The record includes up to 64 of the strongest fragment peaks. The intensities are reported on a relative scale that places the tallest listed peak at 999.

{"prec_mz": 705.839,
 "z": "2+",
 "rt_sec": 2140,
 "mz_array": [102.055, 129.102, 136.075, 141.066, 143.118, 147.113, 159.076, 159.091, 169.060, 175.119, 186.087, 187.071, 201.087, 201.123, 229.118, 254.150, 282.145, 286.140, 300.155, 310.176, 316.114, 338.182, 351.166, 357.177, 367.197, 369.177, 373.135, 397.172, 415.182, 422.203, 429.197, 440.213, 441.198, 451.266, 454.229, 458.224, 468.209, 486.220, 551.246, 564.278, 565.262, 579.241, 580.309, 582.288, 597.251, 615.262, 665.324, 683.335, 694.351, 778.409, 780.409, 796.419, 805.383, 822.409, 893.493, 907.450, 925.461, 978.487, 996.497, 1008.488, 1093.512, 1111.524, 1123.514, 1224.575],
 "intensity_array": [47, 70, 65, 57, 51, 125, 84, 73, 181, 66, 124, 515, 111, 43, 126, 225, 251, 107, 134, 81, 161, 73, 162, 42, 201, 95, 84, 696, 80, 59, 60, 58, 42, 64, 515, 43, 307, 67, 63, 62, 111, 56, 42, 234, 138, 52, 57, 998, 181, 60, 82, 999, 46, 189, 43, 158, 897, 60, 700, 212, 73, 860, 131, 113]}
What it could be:
#1 EGLDAELTQSGYK	secure
Modified residues: none
Elemental formula: C60H95N15O24
Calculated monoisotopic mass: 1409.6674 Da
Intensity explained: 80%
Peak assignments: y1 at 147.113, y2 at 310.176, y3 at 367.197, y4 at 454.229, y5 at 582.288, y6 at 683.335, y7 at 796.419, y8 at 925.461, y9 at 996.497, y10 at 1111.524, b2 at 187.071, b3 at 300.155, b4 at 415.182, b5 at 486.220, b6 at 615.262, y1-H2O at 129.102, y5-H2O at 564.278, y5-NH3 at 565.262, y6-H2O at 665.324, y7-H2O at 778.409, y8-H2O at 907.450, y9-H2O at 978.487, y10-H2O at 1093.512, b2-H2O at 169.060, b3-H2O at 282.145, b4-H2O at 397.172, b5-H2O at 468.209, b6-H2O at 597.251, a1 at 102.055, a2 at 159.076, a5 at 458.224, internal-AE at 201.087, internal-LD-CO at 201.123, internal-LD at 229.118, internal-GLD at 286.140, internal-DAE at 316.114, internal-GLDA at 357.177, internal-LDAE at 429.197, imm(Y) at 136.075
Probably co-isolated: ANTDWQNEIYR, 2+, precursor 705.32. Ions: y1 at 175.119, b2 at 186.087, y2 at 338.182, y3 at 451.266, y4 at 580.309, y5 at 694.351, y6 at 822.409, y7 at 1008.488, y8 at 1123.514

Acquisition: The origin of the sample is Prevotella intermedia ATCC 25611 = DSM 20706. Sample conditions: strain: ATCC 25611. Protein digestion was performed with trypsin. What were the spectra measured on? Orbitrap Fusion Lumos.